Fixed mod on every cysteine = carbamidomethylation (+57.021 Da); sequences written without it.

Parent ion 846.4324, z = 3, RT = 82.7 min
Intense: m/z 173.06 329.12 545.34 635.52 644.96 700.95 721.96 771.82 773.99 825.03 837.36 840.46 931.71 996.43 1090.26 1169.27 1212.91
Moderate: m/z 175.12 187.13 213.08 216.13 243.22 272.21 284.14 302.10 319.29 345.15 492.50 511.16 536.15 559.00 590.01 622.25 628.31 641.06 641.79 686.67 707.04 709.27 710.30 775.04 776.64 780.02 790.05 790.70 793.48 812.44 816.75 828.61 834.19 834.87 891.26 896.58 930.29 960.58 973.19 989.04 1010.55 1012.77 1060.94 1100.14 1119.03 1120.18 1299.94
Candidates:
1. LSTGGMEAVLAAHPDVAECAVIGIR, very high
Modified residues: only the fixed ones
Formula: C108H181N31O35S2
Monoisotopic mass: 2536.2778 Da
Explained intensity: 28%
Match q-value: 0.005
Observed mass: 2536.275 Da
Residues the ladder does not order: G5-M6, A8-L10, A11-C19, A20-I22, G23-I24
Interpreted peaks:
931.71,y18++
996.43,y19++
840.46,precursor-H2O+++
1090.26,y21++
173.06,a2
1169.27,y23++
1212.91,y24++
790.05,y15++
1119.03,y22++
284.14,b3-H2O
780.02,y23+++
345.15,y3
302.10,b3
175.12,y1
628.31,y6

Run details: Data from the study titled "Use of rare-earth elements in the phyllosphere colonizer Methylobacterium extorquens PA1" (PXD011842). In terms of species, the sample is from Methylorubrum extorquens PA1. Conditions of this sample: strain: PA1; material: bacterial cells. Digested with trypsin. Recorded with HCD fragmentation (instrument: Orbitrap Fusion). Fragment m/z values are accurate only to about 0.5.